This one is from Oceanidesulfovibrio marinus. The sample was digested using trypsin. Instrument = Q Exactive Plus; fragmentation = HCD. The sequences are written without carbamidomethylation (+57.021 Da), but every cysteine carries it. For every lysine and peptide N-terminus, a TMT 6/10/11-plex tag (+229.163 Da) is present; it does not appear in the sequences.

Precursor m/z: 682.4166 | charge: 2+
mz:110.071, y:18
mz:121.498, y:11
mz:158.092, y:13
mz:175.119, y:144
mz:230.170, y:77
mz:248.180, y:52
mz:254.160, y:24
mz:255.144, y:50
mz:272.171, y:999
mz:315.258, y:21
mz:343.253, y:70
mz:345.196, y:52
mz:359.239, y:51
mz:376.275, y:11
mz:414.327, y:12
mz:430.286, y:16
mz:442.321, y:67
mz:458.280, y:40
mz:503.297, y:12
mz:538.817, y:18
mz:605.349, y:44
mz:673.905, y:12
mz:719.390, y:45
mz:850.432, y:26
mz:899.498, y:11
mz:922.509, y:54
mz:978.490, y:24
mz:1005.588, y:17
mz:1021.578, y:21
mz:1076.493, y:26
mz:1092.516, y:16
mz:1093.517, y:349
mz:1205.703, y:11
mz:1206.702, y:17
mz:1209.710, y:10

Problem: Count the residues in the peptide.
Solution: Residue count: 10.

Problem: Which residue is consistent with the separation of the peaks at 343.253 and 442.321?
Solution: Subtraction gives 99.068, which matches the residue mass of valine (V) (99.068).

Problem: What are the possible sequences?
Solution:
* LVPTLHDALR (prob. 99%)

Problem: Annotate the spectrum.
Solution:
110.07  imm H
158.09  y1-NH3
175.12  y1
230.17  cleaved tag
315.26  a1
343.25  b1
359.24  y3
414.33  a2
442.32  b2
503.30  b7++
538.82  b8++
673.91  precursor-NH3++
922.51  y8
1005.59  b7
1021.58  y9
Probable second peptide in the scan: DLFNMQDPR, 2+, precursor 682.85. Ions: y2 272.17, b2 458.28, b3 605.35, b4 719.39, b5 850.43, b6 978.49, b7 1093.52